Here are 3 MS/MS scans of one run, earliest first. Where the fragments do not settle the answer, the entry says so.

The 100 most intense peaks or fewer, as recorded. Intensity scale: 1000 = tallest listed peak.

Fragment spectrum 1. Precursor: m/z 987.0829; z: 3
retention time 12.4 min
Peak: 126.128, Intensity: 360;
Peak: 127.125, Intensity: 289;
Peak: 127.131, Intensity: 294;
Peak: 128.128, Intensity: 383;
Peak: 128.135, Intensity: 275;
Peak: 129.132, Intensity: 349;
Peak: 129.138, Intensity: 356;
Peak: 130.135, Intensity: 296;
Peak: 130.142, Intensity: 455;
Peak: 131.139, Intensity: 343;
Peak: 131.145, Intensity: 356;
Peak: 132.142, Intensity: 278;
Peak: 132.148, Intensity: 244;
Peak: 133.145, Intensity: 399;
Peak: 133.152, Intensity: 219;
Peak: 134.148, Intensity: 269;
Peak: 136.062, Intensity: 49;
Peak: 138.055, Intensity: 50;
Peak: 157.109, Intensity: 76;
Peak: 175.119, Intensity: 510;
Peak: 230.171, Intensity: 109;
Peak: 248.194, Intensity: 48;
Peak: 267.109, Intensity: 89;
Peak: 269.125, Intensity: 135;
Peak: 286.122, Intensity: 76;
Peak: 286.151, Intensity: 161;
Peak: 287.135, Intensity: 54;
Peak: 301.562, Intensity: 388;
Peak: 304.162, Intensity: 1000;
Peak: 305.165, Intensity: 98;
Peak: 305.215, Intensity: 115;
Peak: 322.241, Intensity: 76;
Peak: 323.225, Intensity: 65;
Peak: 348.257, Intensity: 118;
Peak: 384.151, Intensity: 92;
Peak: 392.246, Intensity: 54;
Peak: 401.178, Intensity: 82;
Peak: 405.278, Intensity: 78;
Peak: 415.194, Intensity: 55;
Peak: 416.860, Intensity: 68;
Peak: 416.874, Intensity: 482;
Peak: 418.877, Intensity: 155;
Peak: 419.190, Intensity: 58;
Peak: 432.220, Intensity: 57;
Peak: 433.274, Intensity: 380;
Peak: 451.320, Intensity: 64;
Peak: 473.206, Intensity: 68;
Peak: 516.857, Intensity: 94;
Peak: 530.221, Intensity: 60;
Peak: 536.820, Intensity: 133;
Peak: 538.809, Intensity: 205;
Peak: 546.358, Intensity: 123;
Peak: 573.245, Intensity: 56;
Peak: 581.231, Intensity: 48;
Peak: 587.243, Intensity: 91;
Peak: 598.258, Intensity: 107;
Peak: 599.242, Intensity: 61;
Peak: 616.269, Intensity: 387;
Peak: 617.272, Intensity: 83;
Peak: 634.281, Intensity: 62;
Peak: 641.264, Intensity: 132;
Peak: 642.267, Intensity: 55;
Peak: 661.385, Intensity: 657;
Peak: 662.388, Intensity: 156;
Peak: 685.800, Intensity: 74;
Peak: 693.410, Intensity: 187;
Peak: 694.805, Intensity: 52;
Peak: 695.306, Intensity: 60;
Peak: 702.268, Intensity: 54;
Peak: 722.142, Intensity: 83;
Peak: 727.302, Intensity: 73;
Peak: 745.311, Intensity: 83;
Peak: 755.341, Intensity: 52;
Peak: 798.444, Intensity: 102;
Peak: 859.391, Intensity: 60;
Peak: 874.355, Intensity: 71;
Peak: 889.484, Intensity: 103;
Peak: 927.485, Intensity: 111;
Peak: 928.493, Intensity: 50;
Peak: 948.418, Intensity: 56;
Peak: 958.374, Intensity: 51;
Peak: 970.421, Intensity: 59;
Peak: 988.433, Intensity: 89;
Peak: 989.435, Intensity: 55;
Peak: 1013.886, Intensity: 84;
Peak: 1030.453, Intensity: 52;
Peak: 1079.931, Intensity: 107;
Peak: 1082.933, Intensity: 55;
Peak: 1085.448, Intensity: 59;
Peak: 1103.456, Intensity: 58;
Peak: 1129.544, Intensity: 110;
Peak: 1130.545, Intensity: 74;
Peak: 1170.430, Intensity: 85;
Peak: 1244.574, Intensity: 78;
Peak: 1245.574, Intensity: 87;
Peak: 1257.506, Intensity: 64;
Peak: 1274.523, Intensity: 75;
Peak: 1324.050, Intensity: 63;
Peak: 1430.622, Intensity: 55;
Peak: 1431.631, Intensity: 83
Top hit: [+304.2071]-QLDHESDDADREDEERS[+79.9663]QDER as its M+1 isotope
Confidence: 98%
Modifications: a TMTpro tag on the N-terminus and phosphorylation on S17
Molecular formula: C106[13C]7H178N35[15N]2O54P
Protein: DmX-like protein 2 (Dmxl2, Q8BPN8)
Neutral mass: 2958.227 Da (M+1 peak)
Fragment ions: 304.162 (y2), 661.385 (b3), 175.119 (y1), 130.142 (reporter ion), 133.145 (reporter ion), 616.269 (y5-H3PO4), 128.128 (reporter ion), 433.274 (b1), 126.128 (reporter ion), 129.138 (reporter ion), 131.145 (reporter ion), 129.132 (reporter ion), 131.139 (reporter ion), 130.135 (reporter ion), 127.131 (reporter ion), 127.125 (reporter ion), 132.142 (reporter ion), 128.135 (reporter ion), 134.148 (reporter ion), 132.148 (reporter ion), 133.152 (reporter ion), 286.151 (y2-H2O), 662.388 (b3 13C), 546.358 (b2), 305.215 (whole tag), 927.485 (b5), 1129.544 (b7), 798.444 (b4), 305.165 (y2 13C), 267.109 (internal HE), 1245.574 (b8 13C), 617.272 (y5-H3PO4 13C), 401.178 (y3-H2O), 1244.574 (b8), 405.278 (a1), 157.109 (y1-H2O), 1274.523 (y10-H3PO4), 1130.545 (b7 13C), 530.221 (y4-NH3), 419.190 (y3), 573.245 (y9-H3PO4^2), 415.194 (internal EER), 287.135 (y2-NH3), 1030.453 (y8-H3PO4), 928.493 (b5 13C)

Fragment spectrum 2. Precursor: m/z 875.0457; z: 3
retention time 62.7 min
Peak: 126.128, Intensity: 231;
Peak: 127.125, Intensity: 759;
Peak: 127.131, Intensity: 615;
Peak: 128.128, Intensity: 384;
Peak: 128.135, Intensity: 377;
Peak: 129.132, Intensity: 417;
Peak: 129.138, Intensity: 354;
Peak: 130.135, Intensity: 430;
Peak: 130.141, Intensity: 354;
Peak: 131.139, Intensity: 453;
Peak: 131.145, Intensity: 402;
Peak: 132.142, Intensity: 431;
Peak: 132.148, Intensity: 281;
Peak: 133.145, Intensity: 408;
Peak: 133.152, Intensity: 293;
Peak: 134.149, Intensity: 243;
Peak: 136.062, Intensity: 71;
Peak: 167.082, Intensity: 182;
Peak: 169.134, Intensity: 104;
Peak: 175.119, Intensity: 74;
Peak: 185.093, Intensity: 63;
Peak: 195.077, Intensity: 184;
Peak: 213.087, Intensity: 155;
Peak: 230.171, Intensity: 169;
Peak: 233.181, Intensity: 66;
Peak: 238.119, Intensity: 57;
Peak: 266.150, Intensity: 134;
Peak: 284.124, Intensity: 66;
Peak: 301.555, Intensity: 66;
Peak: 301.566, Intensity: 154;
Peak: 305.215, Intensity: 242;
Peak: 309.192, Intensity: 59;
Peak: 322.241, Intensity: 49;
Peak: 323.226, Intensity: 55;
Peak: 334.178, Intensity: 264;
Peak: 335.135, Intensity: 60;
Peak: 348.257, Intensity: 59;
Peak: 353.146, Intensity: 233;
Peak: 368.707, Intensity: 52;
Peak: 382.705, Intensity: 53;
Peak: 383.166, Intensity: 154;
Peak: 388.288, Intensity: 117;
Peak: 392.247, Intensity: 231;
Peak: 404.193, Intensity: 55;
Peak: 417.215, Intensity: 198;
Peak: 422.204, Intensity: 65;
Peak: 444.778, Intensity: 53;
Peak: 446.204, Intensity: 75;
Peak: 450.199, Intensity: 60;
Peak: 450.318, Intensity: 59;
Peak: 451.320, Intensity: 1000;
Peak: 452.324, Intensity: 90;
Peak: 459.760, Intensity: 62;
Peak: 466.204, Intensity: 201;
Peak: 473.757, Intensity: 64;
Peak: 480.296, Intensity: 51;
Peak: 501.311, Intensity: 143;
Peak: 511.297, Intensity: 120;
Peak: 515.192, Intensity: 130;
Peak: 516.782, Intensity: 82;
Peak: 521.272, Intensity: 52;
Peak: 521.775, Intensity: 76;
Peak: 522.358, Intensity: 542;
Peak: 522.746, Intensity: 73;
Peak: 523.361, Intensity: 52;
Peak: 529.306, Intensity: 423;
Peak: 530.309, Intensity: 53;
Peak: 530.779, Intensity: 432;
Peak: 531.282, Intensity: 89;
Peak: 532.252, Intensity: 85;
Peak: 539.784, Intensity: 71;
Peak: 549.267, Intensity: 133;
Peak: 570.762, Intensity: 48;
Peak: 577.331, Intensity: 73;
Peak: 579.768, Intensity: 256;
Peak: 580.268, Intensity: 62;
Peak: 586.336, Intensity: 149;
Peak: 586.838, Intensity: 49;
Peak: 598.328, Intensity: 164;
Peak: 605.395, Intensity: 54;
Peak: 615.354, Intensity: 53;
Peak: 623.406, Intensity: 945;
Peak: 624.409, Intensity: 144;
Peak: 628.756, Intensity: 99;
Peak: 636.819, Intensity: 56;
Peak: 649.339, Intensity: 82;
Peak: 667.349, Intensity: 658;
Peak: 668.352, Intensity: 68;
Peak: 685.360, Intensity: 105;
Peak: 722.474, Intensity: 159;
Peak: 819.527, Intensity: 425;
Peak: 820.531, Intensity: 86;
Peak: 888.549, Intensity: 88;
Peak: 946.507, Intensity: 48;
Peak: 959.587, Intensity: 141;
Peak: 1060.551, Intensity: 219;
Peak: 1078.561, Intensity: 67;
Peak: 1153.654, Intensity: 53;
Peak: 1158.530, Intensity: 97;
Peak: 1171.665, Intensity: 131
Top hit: [+304.2071]-SHS[+79.9663]S[+79.9663]PS[+79.9663]LNPDAS[+79.9663]PVTAK[+304.2071]
Confidence: 70%
Could also be: something unlisted (30%)
Neutral mass: 2622.115 Da
Fragment ions: 451.320 (y1), 623.406 (y3), 127.125 (reporter ion), 127.131 (reporter ion), 522.358 (y2), 131.139 (reporter ion), 132.142 (reporter ion), 130.135 (reporter ion), 819.527 (y5), 529.306 (b2), 129.132 (reporter ion), 133.145 (reporter ion), 131.145 (reporter ion), 128.128 (reporter ion), 128.135 (reporter ion), 130.141 (reporter ion), 129.138 (reporter ion), 133.152 (reporter ion), 132.148 (reporter ion), 134.149 (reporter ion), 305.215 (whole tag), 392.247 (b1), 126.128 (reporter ion), 598.328 (b3-H3PO4), 722.474 (y4), 213.087 (internal PD), 383.166 (b4-H3PO4^2), 586.336 (y9-H3PO4^2), 624.409 (y3 13C), 501.311 (a2), 959.587 (y7-H3PO4), 1171.665 (y9-H3PO4), 515.192 (b6-H3PO4^2), 511.297 (b2-H2O), 628.756 (b8-H3PO4^2), 452.324 (y1 13C), 888.549 (y6-H3PO4), 820.531 (y5 13C), 284.124 (internal PDA), 185.093 (internal PD-CO), 605.395 (y3-H2O), 444.778 (y6-H3PO4^2), 530.309 (b2 13C), 523.361 (y2 13C), 480.296 (y7-H3PO4^2), 586.838 (y9-H3PO4^2 13C)

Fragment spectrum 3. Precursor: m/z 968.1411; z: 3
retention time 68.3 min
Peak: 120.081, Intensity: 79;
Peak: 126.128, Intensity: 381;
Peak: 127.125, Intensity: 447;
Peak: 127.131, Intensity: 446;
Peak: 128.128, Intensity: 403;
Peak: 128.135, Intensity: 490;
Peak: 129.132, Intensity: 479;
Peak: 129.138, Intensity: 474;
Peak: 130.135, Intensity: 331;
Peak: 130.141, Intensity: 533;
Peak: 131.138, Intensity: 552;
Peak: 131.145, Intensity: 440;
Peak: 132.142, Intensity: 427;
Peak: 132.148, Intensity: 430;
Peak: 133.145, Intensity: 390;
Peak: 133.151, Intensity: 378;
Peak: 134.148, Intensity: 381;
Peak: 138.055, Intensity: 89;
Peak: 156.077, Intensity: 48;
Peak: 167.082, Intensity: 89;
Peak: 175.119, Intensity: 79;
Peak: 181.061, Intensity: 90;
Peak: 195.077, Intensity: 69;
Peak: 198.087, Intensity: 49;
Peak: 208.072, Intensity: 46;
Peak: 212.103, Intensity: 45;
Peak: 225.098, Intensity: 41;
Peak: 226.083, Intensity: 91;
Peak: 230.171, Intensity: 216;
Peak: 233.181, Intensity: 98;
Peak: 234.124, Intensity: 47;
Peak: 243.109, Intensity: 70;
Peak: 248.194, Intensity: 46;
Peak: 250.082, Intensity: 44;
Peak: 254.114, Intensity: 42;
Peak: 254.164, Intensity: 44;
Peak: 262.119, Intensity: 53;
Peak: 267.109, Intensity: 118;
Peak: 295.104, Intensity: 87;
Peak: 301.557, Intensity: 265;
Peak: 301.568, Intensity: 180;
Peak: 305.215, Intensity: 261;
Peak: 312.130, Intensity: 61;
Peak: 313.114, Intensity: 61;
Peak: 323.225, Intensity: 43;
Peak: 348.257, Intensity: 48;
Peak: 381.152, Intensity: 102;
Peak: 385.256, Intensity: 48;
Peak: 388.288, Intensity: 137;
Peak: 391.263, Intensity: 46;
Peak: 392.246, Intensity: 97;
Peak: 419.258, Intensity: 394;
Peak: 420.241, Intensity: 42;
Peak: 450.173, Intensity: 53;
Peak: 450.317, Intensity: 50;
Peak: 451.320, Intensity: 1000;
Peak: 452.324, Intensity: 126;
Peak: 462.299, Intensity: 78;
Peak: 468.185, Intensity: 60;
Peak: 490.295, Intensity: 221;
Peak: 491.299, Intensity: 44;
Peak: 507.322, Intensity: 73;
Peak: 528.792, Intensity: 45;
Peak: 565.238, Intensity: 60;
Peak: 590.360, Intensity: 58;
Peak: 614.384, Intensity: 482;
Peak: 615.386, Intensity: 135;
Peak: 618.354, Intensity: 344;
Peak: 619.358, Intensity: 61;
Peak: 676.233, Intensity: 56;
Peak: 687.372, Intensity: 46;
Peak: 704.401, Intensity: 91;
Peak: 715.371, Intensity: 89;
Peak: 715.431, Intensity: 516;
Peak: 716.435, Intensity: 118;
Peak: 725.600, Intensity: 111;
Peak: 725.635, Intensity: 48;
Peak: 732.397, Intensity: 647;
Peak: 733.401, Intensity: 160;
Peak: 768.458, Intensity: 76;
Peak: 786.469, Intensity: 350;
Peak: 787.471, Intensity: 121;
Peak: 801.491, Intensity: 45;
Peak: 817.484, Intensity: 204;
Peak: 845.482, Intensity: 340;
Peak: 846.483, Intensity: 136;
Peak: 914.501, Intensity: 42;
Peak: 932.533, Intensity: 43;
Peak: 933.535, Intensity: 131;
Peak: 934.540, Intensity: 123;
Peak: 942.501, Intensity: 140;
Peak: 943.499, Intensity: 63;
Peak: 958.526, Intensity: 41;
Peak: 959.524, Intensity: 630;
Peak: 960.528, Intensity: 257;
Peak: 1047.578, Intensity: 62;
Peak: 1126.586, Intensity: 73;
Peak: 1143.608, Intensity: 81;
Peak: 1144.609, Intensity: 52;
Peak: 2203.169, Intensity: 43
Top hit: [+304.2071]-NAQNINPSSS[+79.9663]QNSQNFATYK[+304.2071] as its M+1 isotope
Confidence: 40%
Could also be: [+304.2071]-NAQNINPSSSQNS[+79.9663]QNFATYK[+304.2071] as its M+1 isotope (35%); [+304.2071]-NAQNINPSS[+79.9663]SQNSQNFATYK[+304.2071] as its M+1 isotope (25%)
Protein: Glutamate receptor 2 (Gria2, P23819)
Neutral mass: 2901.401 Da (M+1 peak)
Fragment ions (best match): 451.320 (y1), 732.397 (b4), 959.524 (b6), 131.138 (reporter ion), 130.141 (reporter ion), 715.431 (y3), 128.135 (reporter ion), 614.384 (y2), 129.132 (reporter ion), 129.138 (reporter ion), 127.125 (reporter ion), 127.131 (reporter ion), 131.145 (reporter ion), 132.148 (reporter ion), 132.142 (reporter ion), 128.128 (reporter ion), 419.258 (b1), 133.145 (reporter ion), 126.128 (reporter ion), 134.148 (reporter ion), 133.151 (reporter ion), 786.469 (y4), 618.354 (b3), 845.482 (b5), 130.135 (reporter ion), 305.215 (whole tag), 960.528 (b6 13C), 490.295 (b2), 817.484 (a5), 733.401 (b4 13C), 942.501 (b6-NH3), 846.483 (b5 13C), 615.386 (y2 13C), 933.535 (y5), 452.324 (y1 13C), 934.540 (y5 13C), 787.471 (y4 13C), 716.435 (y3 13C), 704.401 (a4), 715.371 (b4-NH3), 1143.608 (b8), 120.081 (immonium F), 462.299 (a2), 768.458 (y4-H2O), 1126.586 (b8-NH3), 243.109 (internal QN), 943.499 (b6-NH3 13C), 1047.578 (y6), 619.358 (b3 13C), 590.360 (a3), 262.119 (internal NF), 1144.609 (b8 13C), 234.124 (internal NF-CO), 391.263 (a1), 212.103 (internal NP), 491.299 (b2 13C)

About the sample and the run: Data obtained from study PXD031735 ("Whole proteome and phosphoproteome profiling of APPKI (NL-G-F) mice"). The material is from Mus musculus. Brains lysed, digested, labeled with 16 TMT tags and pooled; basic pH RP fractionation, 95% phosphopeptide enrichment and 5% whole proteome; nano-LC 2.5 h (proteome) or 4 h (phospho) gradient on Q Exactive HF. The sample: material: brain. The proteins underwent trypsin digestion. Run on Q Exactive HF, fragmented with HCD.